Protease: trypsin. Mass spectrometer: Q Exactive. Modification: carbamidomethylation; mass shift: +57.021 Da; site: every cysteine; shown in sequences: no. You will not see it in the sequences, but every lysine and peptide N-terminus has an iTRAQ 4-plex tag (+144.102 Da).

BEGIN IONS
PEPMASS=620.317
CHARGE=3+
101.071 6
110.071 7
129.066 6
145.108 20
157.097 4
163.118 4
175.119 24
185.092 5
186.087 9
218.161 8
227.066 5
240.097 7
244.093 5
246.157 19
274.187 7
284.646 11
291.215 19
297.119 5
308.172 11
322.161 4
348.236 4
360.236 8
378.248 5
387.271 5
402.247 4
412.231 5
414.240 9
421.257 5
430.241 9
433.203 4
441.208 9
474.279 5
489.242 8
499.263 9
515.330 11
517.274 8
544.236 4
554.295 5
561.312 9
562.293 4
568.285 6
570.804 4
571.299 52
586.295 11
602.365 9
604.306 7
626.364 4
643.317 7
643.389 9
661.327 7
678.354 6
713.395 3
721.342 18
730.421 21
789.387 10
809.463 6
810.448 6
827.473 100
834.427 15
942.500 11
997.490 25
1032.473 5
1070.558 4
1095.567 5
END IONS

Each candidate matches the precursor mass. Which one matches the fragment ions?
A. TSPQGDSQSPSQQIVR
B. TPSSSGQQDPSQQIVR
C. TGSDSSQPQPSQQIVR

B. The b and y ion matches total 11 for A, 17 for B and 10 for C.

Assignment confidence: 0.99
Assigned peaks: imm. Q (101.071) | tag ion (145.108) | internal PS-CO (157.097) | y1 (175.119) | internal PS (185.092) | internal GQ (186.087) | a1 (218.161) | internal QD (244.093) | b1 (246.157) | y2 (274.187) | y3 (387.271) | a3 (402.247) | b3-H2O (412.231) | y7 2+ (414.240) | b3 (430.241) | internal PSQQ (441.208) | b4-H2O (499.263) | y4 (515.330) | b4 (517.274) | internal PSSSGQ (544.236) | internal PSQQI (554.295) | b5-H2O (586.295) | b5 (604.306) | y5-NH3 (626.364) | b6-H2O (643.317) | y5 (643.389) | b6 (661.327) | y6-NH3 (713.395) | y6 (730.421) | b7 (789.387) | y7-H2O (809.463) | y7-NH3 (810.448) | y7 (827.473) | y8 (942.500) | b9 (1032.473) | y9 (1070.558)